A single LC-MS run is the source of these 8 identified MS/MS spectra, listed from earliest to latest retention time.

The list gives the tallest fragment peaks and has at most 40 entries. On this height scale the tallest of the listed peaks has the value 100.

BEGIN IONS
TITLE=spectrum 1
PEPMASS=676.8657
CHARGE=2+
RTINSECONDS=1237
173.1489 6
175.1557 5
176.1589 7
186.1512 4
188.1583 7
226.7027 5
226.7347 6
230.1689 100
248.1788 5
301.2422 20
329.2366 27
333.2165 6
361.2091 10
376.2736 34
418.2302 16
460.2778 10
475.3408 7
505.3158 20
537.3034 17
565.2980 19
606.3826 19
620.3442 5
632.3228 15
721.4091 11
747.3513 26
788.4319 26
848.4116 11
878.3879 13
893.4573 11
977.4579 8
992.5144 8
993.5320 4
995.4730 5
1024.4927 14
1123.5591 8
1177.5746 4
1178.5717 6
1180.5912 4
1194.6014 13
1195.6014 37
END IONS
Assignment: [+229.1629]-VMGDDMVK[+229.1629] [secure, 99%]
Interpreted peaks: 376.2736: y_1 | 475.3408: y_2 | 606.3826: y_3 | 721.4091: y_4 | 361.2091: y_4++ | 893.4573: y_6 | 1024.4927: y_7 | 329.2366: b_1 | 460.2778: b_2 | 632.3228: b_4 | 747.3513: b_5 | 878.3879: b_6 | 977.4579: b_7 | 301.2422: a_1 | 230.1689: intact tag

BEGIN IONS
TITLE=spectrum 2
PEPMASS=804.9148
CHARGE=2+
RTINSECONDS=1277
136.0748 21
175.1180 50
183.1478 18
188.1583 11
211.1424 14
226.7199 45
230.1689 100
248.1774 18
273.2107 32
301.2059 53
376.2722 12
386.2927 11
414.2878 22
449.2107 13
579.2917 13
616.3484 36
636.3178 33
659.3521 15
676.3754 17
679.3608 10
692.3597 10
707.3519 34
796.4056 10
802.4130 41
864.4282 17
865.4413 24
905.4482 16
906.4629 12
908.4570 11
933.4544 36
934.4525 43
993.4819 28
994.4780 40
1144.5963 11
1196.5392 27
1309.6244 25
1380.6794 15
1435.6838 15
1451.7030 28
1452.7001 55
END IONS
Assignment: [+229.1629]-AISDEGMPIYQR [secure, 99%]
Interpreted peaks: 175.1180: y_1 | 676.3754: y_5 | 864.4282: y_7 | 993.4819: y_8 | 301.2059: b_1 | 414.2878: b_2 | 616.3484: b_4 | 802.4130: b_6 | 933.4544: b_7 | 449.2107: y_3-NH3 | 659.3521: y_5-NH3 | 273.2107: a_1 | 386.2927: a_2 | 905.4482: a_7 | 796.4056: precursor-NH3++ | 136.0748: imm. Y | 230.1689: intact tag | 906.4629: a_7 iso1

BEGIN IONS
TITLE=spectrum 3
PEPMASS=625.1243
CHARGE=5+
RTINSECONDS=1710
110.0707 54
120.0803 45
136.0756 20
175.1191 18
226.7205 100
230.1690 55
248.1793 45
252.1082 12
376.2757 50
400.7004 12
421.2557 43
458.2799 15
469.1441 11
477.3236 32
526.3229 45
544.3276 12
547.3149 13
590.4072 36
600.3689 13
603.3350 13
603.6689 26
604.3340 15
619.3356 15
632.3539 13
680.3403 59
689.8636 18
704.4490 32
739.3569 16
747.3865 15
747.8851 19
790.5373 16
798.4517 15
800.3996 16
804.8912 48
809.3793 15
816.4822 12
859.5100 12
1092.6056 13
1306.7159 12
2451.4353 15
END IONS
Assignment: [+229.1629]-FTSDEPK[+229.1629]DDDANEFPIHNLTK[+229.1629] isolated at M+1 [probable, 90%] / [+229.1629]-FTSDEPK[+229.1629]DDDAN[+0.9840]EFPIHNLTK[+229.1629] [outside chance, 10%]
Interpreted peaks (first sequence): 376.2757: y_1 | 477.3236: y_2 | 590.4072: y_3 | 704.4490: y_4 | 421.2557: y_5++ | 526.3229: y_7++ | 680.3403: b_4 | 809.3793: b_5 | 632.3539: b_7++ | 689.8636: b_8++ | 747.3865: b_9++ | 804.8912: b_10++ | 547.3149: b_3-H2O | 252.1082: int. HN | 800.3996: int. PK[+229.1629]DDD | 110.0707: imm. H | 120.0803: imm. F | 230.1690: intact tag | 747.8851: b_9++ iso1

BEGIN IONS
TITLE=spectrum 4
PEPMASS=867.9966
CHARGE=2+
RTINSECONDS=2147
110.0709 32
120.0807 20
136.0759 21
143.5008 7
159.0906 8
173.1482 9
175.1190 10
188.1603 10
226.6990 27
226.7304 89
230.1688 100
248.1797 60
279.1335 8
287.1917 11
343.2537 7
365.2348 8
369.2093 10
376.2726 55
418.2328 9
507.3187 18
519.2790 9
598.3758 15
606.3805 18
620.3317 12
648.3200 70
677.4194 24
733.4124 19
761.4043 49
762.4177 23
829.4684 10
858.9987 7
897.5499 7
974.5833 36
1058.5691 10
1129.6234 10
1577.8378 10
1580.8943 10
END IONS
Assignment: [+229.1629]-GMTELPTVAVMK[+229.1629] [secure, 99%]
Interpreted peaks: 376.2726: y_1 | 507.3187: y_2 | 606.3805: y_3 | 677.4194: y_4 | 974.5833: y_7 | 287.1917: b_1 | 418.2328: b_2 | 519.2790: b_3 | 648.3200: b_4 | 761.4043: b_5 | 1058.5691: b_8 | 1129.6234: b_9 | 620.3317: a_4 | 733.4124: a_5 | 858.9987: precursor-H2O++ | 369.2093: int. PTVA | 230.1688: intact tag | 762.4177: b_5 iso1

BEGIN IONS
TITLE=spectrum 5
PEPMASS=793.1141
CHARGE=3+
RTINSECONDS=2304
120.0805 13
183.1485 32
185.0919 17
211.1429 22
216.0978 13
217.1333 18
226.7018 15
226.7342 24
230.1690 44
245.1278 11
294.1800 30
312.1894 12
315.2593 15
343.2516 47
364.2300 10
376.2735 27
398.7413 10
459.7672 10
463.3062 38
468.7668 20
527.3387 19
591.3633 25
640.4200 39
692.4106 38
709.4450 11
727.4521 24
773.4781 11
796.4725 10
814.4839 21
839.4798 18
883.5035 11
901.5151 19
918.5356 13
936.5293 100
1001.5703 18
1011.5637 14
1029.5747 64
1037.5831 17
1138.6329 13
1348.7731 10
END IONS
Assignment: [+229.1629]-IPSLSSSQPLTTPFTQSK[+229.1629] [secure, 99%]
Interpreted peaks: 376.2735: y_1 | 463.3062: y_2 | 591.3633: y_3 | 692.4106: y_4 | 839.4798: y_5 | 936.5293: y_6 | 468.7668: y_6++ | 1037.5831: y_7 | 1138.6329: y_8 | 1348.7731: y_10 | 343.2516: b_1 | 527.3387: b_3 | 640.4200: b_4 | 727.4521: b_5 | 814.4839: b_6 | 901.5151: b_7 | 1029.5747: b_8 | 459.7672: y_6-H2O++ | 709.4450: b_5-H2O | 796.4725: b_6-H2O | 883.5035: b_7-H2O | 1011.5637: b_8-H2O | 315.2593: a_1 | 1001.5703: a_8 | 183.1485: int. PL-CO | 185.0919: int. PS | 211.1429: int. PL | 216.0978: int. SQ | 217.1333: int. PF-CO | 245.1278: int. PF | 294.1800: int. PLT-H2O | 312.1894: int. PLT | 120.0805: imm. F | 230.1690: intact tag

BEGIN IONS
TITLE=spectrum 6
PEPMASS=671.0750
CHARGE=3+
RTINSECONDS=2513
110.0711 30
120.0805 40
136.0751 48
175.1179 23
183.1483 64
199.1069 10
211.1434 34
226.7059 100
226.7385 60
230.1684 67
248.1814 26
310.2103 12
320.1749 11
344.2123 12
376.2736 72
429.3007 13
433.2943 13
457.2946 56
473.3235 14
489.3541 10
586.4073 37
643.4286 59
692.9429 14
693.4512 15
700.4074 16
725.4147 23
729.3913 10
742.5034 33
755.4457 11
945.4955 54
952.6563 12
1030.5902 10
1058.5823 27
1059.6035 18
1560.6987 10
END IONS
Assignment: [+229.1629]-NIPGNYGLPIVGPIK[+229.1629] isolated at M+1 [secure, 99%]
Interpreted peaks: 376.2736: y_1 | 489.3541: y_2 | 586.4073: y_3 | 643.4286: y_4 | 742.5034: y_5 | 952.6563: y_7 | 700.4074: y_11++ | 344.2123: b_1 | 457.2946: b_2 | 725.4147: b_5 | 945.4955: b_7 | 1058.5823: b_8 | 429.3007: a_2 | 1030.5902: a_8 | 183.1483: int. IP-CO | 211.1434: int. IP | 310.2103: int. PIV | 136.0751: imm. Y | 230.1684: intact tag | 1059.6035: b_8 iso1

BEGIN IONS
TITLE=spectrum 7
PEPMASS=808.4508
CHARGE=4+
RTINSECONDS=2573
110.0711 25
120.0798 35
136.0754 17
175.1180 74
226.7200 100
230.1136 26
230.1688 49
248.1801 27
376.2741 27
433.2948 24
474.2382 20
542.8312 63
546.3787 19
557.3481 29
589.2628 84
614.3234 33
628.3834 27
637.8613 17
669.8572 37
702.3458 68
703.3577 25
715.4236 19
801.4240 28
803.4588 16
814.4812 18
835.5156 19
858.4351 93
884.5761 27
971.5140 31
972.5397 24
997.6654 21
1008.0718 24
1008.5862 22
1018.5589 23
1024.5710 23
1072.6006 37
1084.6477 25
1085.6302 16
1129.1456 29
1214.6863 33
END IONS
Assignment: [+229.1629]-EDDIVGILETEDIK[+229.1629]DLK[+229.1629]PLNDR isolated at M+3 [secure, 99%]
Interpreted peaks: 175.1180: y_1 | 614.3234: y_5 | 1084.6477: y_7 | 542.8312: y_7++ | 835.5156: y_10++ | 557.3481: y_10+++ | 1008.0718: y_13++ | 474.2382: b_2 | 589.2628: b_3 | 702.3458: b_4 | 801.4240: b_5 | 858.4351: b_6 | 971.5140: b_7 | 1018.5589: b_21+++ | 715.4236: int. EDIK[+229.1629] | 230.1688: intact tag | 703.3577: b_4 iso1 | 1008.5862: y_13++ iso1

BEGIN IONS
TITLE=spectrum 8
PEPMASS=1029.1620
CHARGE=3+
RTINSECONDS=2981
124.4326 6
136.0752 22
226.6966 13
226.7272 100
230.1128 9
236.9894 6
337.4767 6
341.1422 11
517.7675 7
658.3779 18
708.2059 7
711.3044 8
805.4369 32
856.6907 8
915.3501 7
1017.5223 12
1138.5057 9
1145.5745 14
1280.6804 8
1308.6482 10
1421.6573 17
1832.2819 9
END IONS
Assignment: [+229.1629]-LWEFPDQYIIEPADGSGSSC[+57.0215]LDISR isolated at M+1 [probable, 90%]
Interpreted peaks: 1138.5057: y_11 | 1421.6573: y_14 | 711.3044: y_14++ | 658.3779: b_3 | 805.4369: b_4 | 1017.5223: b_6 | 1145.5745: b_7 | 1308.6482: b_8 | 341.1422: int. PDQ | 136.0752: imm. Y

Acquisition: Biological source: Arabidopsis thaliana. The sample: material: whole seedlings. Peptides were generated by digestion with trypsin. Recorded with HCD fragmentation (instrument: Q Exactive).